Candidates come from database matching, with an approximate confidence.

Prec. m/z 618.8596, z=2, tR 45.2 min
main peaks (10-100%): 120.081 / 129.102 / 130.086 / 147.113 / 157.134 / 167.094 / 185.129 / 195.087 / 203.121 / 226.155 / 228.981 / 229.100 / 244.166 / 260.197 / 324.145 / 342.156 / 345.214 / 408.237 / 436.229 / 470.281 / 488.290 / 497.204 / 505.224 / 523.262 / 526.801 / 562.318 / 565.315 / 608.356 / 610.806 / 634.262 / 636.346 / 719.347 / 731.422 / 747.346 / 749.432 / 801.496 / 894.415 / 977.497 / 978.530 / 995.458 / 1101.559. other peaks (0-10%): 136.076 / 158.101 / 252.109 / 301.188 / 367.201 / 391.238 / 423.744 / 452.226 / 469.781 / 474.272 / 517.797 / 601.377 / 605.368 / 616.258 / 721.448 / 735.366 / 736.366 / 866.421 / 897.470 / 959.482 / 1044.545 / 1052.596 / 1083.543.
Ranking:
#1 LAGGHSLIPMLK (high, 99%)
PTMs: none; Precursor error: -1.1 ppm; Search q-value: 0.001; Specificity: one end was not made by the enzyme
Annotated peaks: 147.113 [y1]; 260.197 [y2]; 391.238 [y3]; 488.290 [y4]; 601.377 [y5]; 801.496 [y7]; 469.781 [y8^2]; 1052.596 [y10]; 526.801 [y10^2]; 562.318 [y11^2]; 185.129 [b2]; 436.229 [b5]; 523.262 [b6]; 636.346 [b7]; 749.432 [b8]; 423.744 [b9^2]; 129.102 [y1-18]; 130.086 [y1-17]; 470.281 [y4-18]; 517.797 [y10-18^2]; 731.422 [b8-18]; 157.134 [a2]; 408.237 [a5]; 608.356 [a7]; 167.094 [int. GH-28]; 195.087 [int. GH]; 229.100 [int. PM]; 252.109 [int. GGH]

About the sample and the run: Sample details: organism: Metallosphaera javensis; material: whole cells; treatment: none (host monoculture). Peptides were produced with trypsin as the protease. The instrument in this experiment was Orbitrap Exploris 480; ions were fragmented by HCD.